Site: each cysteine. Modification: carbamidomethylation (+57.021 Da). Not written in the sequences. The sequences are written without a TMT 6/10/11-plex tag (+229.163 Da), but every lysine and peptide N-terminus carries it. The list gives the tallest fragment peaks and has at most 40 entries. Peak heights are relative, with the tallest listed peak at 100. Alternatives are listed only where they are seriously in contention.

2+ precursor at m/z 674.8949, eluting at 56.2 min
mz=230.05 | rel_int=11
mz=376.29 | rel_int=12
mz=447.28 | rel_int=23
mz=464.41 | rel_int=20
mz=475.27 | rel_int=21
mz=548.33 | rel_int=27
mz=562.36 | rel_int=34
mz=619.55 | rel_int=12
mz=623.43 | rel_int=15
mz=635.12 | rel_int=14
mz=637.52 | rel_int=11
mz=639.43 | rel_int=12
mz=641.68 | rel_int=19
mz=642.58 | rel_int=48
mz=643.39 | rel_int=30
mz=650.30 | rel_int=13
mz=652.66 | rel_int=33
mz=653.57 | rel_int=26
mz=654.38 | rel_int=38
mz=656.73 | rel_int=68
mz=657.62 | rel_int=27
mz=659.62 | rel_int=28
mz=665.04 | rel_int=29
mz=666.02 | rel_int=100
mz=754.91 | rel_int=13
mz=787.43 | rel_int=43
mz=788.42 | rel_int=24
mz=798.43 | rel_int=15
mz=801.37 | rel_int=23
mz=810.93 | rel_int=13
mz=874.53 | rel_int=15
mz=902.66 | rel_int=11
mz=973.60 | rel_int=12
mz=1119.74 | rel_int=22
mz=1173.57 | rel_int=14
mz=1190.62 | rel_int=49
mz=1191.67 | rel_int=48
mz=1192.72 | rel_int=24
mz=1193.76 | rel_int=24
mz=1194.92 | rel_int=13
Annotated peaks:
| m/z | ion |
|---|---|
| 376.29 | y1 |
| 548.33 | y3 |
| 787.43 | y6 |
| 874.53 | y7 |
| 475.27 | b3 |
| 562.36 | b4 |
| 801.37 | b7 |
| 973.60 | b9 |
| 447.28 | y2 or a3 |
| 666.02 | precursor-H2O^2+ |
| 788.42 | y6 isotope |
Plausible peptides:
1. SGTSPAATAK, almost certain, 99%
Modified residues: only the fixed ones
Theoretical neutral mass: 1347.7764 Da
Error: -0.8 ppm
Bonds covered: 4 of 9
Source protein: Zinc finger CCCH domain-containing protein 3 (ZC3H3, Q8IXZ2)
Taxon: Homo sapiens
Neutral mass: 1347.775 Da

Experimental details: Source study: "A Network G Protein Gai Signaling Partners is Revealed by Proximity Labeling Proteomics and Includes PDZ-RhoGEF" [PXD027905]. Sample: Homo sapiens. Digestion protease: trypsin. Spectra were recorded on Orbitrap Fusion using CID fragmentation. Fragment m/z values are accurate only to about 0.5.